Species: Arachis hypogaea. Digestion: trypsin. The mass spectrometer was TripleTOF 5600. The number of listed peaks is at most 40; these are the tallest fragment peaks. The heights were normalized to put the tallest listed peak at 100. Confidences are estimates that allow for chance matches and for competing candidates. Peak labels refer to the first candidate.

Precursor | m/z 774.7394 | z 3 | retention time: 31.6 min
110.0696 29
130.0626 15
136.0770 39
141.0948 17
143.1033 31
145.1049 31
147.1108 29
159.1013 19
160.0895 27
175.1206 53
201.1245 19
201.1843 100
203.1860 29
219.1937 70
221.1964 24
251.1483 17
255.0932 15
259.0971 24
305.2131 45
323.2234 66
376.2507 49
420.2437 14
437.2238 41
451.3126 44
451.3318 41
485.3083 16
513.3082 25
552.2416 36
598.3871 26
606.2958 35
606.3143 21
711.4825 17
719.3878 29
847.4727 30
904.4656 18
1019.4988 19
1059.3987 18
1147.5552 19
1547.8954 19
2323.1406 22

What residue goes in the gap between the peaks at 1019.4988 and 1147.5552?
The gap equals 128.0564 and corresponds to glutamine (Q), which has a residue mass of 128.0586.

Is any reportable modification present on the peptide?
Reportable modification: yes; an iTRAQ 8-plex tag on the N-terminus and an iTRAQ 8-plex tag on K15.

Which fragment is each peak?
136.0770 imm Y
305.2131 tag ion
451.3126 y1
598.3871 y2
606.2958 b3
711.4825 y3
719.3878 b4
904.4656 b6
1019.4988 b7
1147.5552 b8

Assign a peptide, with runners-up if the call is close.
[+304.2054]-GEDLQGDQVYSDIFK[+304.2054]
Match probability: 0.99

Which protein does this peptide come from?
phospholipid:diacylglycerol acyltransferase (Ahy_B09g095821, A0A444XGI9), residues 659 to 673 (not unique: other genes encoding it, 1).